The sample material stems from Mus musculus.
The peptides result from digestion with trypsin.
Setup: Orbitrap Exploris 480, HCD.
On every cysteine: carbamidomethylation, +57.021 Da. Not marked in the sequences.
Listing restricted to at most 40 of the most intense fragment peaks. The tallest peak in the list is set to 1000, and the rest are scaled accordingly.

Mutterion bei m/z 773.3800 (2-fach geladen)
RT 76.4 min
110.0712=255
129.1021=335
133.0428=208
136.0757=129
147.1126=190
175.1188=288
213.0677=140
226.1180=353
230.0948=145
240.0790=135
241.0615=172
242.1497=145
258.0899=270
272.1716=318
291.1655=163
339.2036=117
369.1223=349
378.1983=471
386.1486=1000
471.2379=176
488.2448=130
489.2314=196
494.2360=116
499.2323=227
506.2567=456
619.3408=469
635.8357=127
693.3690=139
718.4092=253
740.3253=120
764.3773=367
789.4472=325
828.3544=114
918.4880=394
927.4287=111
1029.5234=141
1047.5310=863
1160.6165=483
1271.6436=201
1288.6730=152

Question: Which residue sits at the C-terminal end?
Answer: Residue: lysine (K).

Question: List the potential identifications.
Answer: CPQIEEAVIQSGSK - 0.99

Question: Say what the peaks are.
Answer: y1-H2O at 129.1021; a1 at 133.0428; y1 at 147.1126; int. PQ at 226.1180; a2 at 230.0948; b2-H2O at 240.0790; int. QI at 242.1497; b2 at 258.0899; y3 at 291.1655; int. PQI at 339.2036; b3-NH3 at 369.1223; y4 at 378.1983; b3 at 386.1486; a4 at 471.2379; y5-H2O at 488.2448; y5-NH3 at 489.2314; b4 at 499.2323; y5 at 506.2567; y6 at 619.3408; y12-H2O++ at 635.8357; y13++ at 693.3690; y7 at 718.4092; precursor-H2O++ at 764.3773; y8 at 789.4472; b7 at 828.3544; y9 at 918.4880; b8 at 927.4287; y10-H2O at 1029.5234; y10 at 1047.5310; y11 at 1160.6165; y12-NH3 at 1271.6436; y12 at 1288.6730